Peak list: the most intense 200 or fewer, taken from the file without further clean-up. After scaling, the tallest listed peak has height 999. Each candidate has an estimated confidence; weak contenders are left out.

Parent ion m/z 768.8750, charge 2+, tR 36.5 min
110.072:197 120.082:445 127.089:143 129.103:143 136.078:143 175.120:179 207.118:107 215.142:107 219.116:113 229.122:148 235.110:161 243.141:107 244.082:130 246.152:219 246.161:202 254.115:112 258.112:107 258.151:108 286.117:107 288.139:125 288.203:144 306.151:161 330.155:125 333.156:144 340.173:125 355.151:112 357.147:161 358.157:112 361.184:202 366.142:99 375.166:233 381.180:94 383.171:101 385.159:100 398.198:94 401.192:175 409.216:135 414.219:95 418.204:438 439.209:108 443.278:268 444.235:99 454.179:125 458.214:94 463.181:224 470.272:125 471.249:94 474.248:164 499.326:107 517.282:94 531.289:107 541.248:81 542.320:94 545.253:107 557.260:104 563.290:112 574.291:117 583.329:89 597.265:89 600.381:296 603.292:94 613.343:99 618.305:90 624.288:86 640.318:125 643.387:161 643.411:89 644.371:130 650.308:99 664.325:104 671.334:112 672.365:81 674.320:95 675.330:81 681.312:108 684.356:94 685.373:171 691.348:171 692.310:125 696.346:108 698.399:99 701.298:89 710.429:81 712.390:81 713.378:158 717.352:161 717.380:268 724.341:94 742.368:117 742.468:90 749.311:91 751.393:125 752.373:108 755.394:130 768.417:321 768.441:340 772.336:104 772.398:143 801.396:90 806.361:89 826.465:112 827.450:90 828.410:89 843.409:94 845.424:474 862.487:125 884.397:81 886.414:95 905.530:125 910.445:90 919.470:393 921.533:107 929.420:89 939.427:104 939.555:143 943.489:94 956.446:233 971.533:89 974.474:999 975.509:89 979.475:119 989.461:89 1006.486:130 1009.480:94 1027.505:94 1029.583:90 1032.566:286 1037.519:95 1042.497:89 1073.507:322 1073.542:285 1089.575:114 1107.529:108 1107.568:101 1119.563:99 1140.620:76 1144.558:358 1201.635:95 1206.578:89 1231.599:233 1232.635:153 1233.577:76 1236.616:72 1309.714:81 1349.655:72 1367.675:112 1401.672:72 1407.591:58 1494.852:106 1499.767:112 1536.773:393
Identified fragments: 175.120 (y1) | 246.152 (y2) | 361.184 (y3) | 418.204 (y4) | 531.289 (y5) | 717.380 (y6) | 845.424 (y7) | 974.474 (y8) | 1073.542 (y9) | 1144.558 (y10) | 1231.599 (y11) | 306.151 (b3) | 563.290 (b6) | 1006.486 (b9) | 1119.563 (b10) | 828.410 (y7-NH3) | 414.219 (y7-H2O 2+) | 956.446 (y8-H2O) | 724.341 (y13-H2O 2+) | 288.139 (b3-H2O) | 375.166 (b4-H2O) | 674.320 (b7-H2O) | 120.082 (Imm-F)
Candidates:
  ASFSAVEQWLGDAR - almost certain
Modifications: none
Chemical formula: C68H101N19O22
Precursor error: -0.9 ppm
Explained intensity: 26%
Bond coverage: 11 of 13
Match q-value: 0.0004
Protein match: Ras-related protein Rab-4B (TASK_LOCUS4548, A0A0R3W3N2)
Neutral mass: 1535.735 Da
Residues the ladder does not order: A1-F3

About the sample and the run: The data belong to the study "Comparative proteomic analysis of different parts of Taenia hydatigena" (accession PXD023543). The specimen is from Taenia hydatigena. Protease used: trypsin. Data acquired on TripleTOF 5600.